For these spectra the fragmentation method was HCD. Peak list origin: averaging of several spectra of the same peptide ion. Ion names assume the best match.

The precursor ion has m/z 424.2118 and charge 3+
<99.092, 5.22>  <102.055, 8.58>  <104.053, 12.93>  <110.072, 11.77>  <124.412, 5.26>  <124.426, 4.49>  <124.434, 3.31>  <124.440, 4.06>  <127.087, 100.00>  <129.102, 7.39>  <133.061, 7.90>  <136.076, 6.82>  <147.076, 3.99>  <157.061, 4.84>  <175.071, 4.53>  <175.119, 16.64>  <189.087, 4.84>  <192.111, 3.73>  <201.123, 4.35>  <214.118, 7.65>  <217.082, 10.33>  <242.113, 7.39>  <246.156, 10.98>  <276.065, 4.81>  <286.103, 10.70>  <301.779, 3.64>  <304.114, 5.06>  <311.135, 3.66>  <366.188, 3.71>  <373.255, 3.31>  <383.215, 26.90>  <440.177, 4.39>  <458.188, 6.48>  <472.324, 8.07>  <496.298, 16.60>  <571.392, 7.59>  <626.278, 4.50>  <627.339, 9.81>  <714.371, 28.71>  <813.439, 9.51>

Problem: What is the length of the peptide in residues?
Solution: 11 residues long.

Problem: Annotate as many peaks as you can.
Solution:
y1 +R	175.119
y2 +A	246.156
y3 +H	383.215
y3++	192.111
y4 +I	496.298
y5 +M	627.339
y6 +S	714.371
y7 +V	813.439
b2 +PS[Carbamidomethyl]	242.113
b4 +SE	458.188
y3-NH3	366.188
b3-H2O	311.135
b4-H2O	440.177
b6-H2O	626.278
a2	214.118
SE-CO internal	189.087
SE internal	217.082
immonium E	102.055
immonium M	104.053
immonium H	110.072

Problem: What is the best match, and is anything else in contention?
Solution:
#1 PS[Carbamidomethyl]SEVSMIHAR - confident

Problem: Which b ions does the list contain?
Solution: b2 and b4.

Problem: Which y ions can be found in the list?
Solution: y1, y2, y3, y4, y5, y6 and y7.